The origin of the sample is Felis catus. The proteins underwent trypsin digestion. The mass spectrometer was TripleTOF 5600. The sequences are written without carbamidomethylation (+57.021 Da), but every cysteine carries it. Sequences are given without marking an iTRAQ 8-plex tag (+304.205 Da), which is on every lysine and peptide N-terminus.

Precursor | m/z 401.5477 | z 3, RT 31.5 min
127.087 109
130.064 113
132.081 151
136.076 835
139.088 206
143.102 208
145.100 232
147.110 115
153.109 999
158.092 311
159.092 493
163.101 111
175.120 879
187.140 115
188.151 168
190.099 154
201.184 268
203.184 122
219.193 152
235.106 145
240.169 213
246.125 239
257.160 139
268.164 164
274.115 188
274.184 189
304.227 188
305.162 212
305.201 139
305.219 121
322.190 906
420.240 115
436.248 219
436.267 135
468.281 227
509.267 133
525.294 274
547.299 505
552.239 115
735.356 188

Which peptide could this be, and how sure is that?
YGMSWVR
Confidence: 98%
Next best: none

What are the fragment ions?
- 175.120: y1
- 136.076: Y immonium
- 547.299: y4
- 159.092: W immonium
- 158.092: y1-NH3
- 525.294: b2
- 468.281: b1
- 274.184: y2
- 735.356: y6
- 257.160: y2-NH3

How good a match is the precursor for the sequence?
The computed m/z is 401.5480; the error is therefore -0.7 ppm.

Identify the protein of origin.
Ig-like domain-containing protein (A0ABI7Y318), residues 92 to 98 (other genes whose proteins hold it: 7).

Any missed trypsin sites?
The peptide contains none.

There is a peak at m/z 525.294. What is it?
m/z 525.294 = b2; the first 2 residues (YG), charge 1+.